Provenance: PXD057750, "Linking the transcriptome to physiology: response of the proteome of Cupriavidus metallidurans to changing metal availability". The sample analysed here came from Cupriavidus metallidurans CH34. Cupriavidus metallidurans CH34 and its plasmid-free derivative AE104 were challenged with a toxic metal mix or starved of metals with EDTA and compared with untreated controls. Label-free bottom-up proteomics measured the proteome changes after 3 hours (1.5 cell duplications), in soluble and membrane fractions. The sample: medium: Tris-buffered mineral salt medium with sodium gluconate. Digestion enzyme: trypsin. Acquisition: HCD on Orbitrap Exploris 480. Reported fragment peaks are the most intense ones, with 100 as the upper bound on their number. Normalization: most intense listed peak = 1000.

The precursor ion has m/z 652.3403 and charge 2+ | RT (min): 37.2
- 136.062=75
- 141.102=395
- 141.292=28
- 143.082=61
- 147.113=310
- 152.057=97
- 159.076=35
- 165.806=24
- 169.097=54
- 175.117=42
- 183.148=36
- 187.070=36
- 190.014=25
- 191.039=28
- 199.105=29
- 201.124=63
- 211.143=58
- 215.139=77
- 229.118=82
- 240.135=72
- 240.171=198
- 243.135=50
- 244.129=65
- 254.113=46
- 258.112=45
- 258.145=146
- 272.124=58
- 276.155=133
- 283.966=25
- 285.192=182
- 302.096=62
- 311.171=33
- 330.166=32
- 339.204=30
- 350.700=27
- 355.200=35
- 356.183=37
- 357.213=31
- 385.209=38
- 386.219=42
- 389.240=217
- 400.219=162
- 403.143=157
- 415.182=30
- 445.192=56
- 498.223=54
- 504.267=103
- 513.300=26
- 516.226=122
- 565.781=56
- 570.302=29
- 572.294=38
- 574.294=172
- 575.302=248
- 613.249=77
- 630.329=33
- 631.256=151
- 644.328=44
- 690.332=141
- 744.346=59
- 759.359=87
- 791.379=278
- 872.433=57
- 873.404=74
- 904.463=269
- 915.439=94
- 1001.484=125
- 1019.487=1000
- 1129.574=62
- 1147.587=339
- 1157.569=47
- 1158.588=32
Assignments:
- 147.113: y(1) +K
- 276.155: y(2) +E
- 389.240: y(3) +L
- 504.267: y(4) +D
- 575.302: y(5) +A
- 690.332: y(6) +D
- 791.379: y(7) +T
- 904.463: y(8) +L
- 1019.487: y(9) +D
- 1147.587: y(10) +K
- 574.294: y(10)(2+)
- 285.192: b(2) +[Carbamidomethyl]-VK
- 400.219: b(3) +D
- 513.300: b(4) +L
- 915.439: b(8)
- 1157.569: b(10) +LE
- 258.145: y(2)-18
- 1001.484: y(9)-18
- 1129.574: y(10)-18
- 565.781: y(10)-17(2+)
- 356.183: b(6)-18(2+)
- 159.076: int. DA-28
- 187.070: int. DA
- 201.124: int. DL-28
- 215.139: int. LT
- 229.118: int. DL
- 243.135: int. LE
- 244.129: int. KD
- 302.096: int. DAD
- 330.166: int. DLT
- 357.213: int. KDL
- 403.143: int. TDAD
- 415.182: int. DADL
- 445.192: int. DLTD
Candidate peptides:
  [Carbamidomethyl]-VKDLTDADLEK [85%]
  none of these [15%]
Formula: C55H94N14O22; Precursor mass error: -0.5 ppm; Intensity explained: 67%; Backbone bonds with an ion: 10 of 10; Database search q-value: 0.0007; Observed mass: 1302.666 Da